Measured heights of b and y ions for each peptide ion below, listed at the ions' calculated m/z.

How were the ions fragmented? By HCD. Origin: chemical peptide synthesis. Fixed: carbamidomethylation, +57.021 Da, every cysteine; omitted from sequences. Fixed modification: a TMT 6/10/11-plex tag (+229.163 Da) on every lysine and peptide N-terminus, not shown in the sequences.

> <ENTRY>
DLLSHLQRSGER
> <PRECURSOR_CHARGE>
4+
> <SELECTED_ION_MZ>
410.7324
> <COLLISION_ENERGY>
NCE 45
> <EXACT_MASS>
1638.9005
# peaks
Mz: 658.397; i: 4; label: b4
Mz: 640.370; i: 3; label: b9^2
Mz: 591.821; i: 1; label: y10^2
Mz: 571.365; i: 9; label: b3
Mz: 535.279; i: 4; label: y9^2
Mz: 491.762; i: 4; label: y8^2
Mz: 458.281; i: 35; label: b2
Mz: 448.215; i: 10; label: y4
Mz: 423.233; i: 14; label: y7^2
Mz: 366.691; i: 4; label: y6^2
Mz: 361.183; i: 5; label: y3
Mz: 345.197; i: 100; label: b1
Mz: 304.162; i: 2; label: y2
Mz: 175.119; i: 24; label: y1

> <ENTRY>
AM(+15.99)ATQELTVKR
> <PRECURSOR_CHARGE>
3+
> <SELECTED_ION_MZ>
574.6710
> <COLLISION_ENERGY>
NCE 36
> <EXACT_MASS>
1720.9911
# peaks
Mz: 1203.726; i: 4; label: y8
Mz: 1102.678; i: 4; label: y7
Mz: 990.513; i: 2; label: b7
Mz: 974.620; i: 6; label: y6
Mz: 877.429; i: 19; label: b6
Mz: 845.577; i: 8; label: y5
Mz: 774.447; i: 11; label: b10^2
Mz: 748.386; i: 9; label: b5
Mz: 732.493; i: 11; label: y4
Mz: 711.403; i: 5; label: y10^2
Mz: 637.885; i: 59; label: y9^2
Mz: 631.445; i: 5; label: y3
Mz: 620.328; i: 10; label: b4
Mz: 602.367; i: 15; label: y8^2
Mz: 551.843; i: 38; label: y7^2
Mz: 532.377; i: 5; label: y2
Mz: 519.280; i: 9; label: b3
Mz: 487.813; i: 5; label: y6^2
Mz: 448.243; i: 6; label: b2
Mz: 423.292; i: 100; label: y5^2
Mz: 366.750; i: 10; label: y4^2
Mz: 316.226; i: 10; label: y3^2
Mz: 301.207; i: 29; label: b1
Mz: 266.692; i: 4; label: y2^2
Mz: 175.119; i: 64; label: y1

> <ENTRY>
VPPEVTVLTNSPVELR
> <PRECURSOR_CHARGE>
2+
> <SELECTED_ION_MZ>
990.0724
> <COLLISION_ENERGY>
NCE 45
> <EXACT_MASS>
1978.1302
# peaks
Mz: 1650.906; i: 2; label: y15
Mz: 1327.758; i: 5; label: y12
Mz: 1228.690; i: 11; label: y11
Mz: 1127.642; i: 9; label: y10
Mz: 1028.573; i: 21; label: y9
Mz: 915.489; i: 21; label: y8
Mz: 852.503; i: 5; label: b6
Mz: 814.442; i: 15; label: y7
Mz: 751.455; i: 6; label: b5
Mz: 700.399; i: 17; label: y6
Mz: 652.387; i: 15; label: b4
Mz: 613.367; i: 33; label: y5
Mz: 516.314; i: 2; label: y4
Mz: 426.291; i: 6; label: b2
Mz: 417.246; i: 9; label: y3
Mz: 329.239; i: 95; label: b1
Mz: 288.203; i: 100; label: y2
Mz: 175.119; i: 93; label: y1

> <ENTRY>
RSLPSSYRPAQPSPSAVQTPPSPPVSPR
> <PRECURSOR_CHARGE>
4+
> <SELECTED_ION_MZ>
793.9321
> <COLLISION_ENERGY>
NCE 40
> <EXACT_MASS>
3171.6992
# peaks
Mz: 1261.690; i: 2; label: y12
Mz: 1176.669; i: 2; label: b8
Mz: 1162.621; i: 7; label: y11
Mz: 1120.603; i: 3; label: b19^2
Mz: 1077.077; i: 2; label: y21^2
Mz: 1070.079; i: 11; label: b18^2
Mz: 1034.563; i: 16; label: y10
Mz: 1020.568; i: 2; label: b7
Mz: 1006.050; i: 19; label: b17^2
Mz: 999.026; i: 2; label: y20^2
Mz: 956.516; i: 37; label: b16^2
Mz: 933.515; i: 100; label: y9
Mz: 920.997; i: 21; label: b15^2
Mz: 877.481; i: 1; label: b14^2
Mz: 873.468; i: 3; label: b23^3
Mz: 857.504; i: 1; label: b6
Mz: 836.462; i: 80; label: y8
Mz: 828.955; i: 21; label: b13^2
Mz: 785.439; i: 2; label: b12^2
Mz: 772.741; i: 1; label: y22^3
Mz: 739.410; i: 23; label: y7
Mz: 736.912; i: 20; label: b11^2
Mz: 710.383; i: 1; label: y14^2
Mz: 672.883; i: 5; label: b10^2
Mz: 671.036; i: 2; label: b17^3
Mz: 652.378; i: 44; label: y6
Mz: 638.013; i: 9; label: b16^3
Mz: 637.364; i: 2; label: b9^2
Mz: 614.334; i: 16; label: b15^3
Mz: 588.838; i: 4; label: b8^2
Mz: 586.387; i: 3; label: b3
Mz: 555.325; i: 24; label: y5
Mz: 552.972; i: 23; label: b13^3
Mz: 523.961; i: 4; label: b12^3
Mz: 491.611; i: 6; label: b11^3
Mz: 473.303; i: 2; label: b2
Mz: 467.261; i: 38; label: y9^2
Mz: 458.272; i: 3; label: y4
Mz: 418.735; i: 6; label: y8^2
Mz: 386.271; i: 9; label: b1
Mz: 370.208; i: 1; label: y7^2
Mz: 359.204; i: 5; label: y3
Mz: 326.692; i: 42; label: y6^2
Mz: 278.166; i: 8; label: y5^2
Mz: 272.172; i: 7; label: y2
Mz: 237.155; i: 1; label: b2^2
Mz: 175.119; i: 6; label: y1

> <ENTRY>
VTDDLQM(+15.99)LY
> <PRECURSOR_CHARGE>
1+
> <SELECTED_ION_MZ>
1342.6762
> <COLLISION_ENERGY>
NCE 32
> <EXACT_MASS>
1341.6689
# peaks
Mz: 1161.602; i: 8; label: b8
Mz: 1048.518; i: 19; label: b7
Mz: 901.483; i: 82; label: b6
Mz: 773.424; i: 40; label: b5
Mz: 660.340; i: 100; label: b4
Mz: 545.313; i: 33; label: b3
Mz: 430.286; i: 8; label: b2
Mz: 329.239; i: 18; label: b1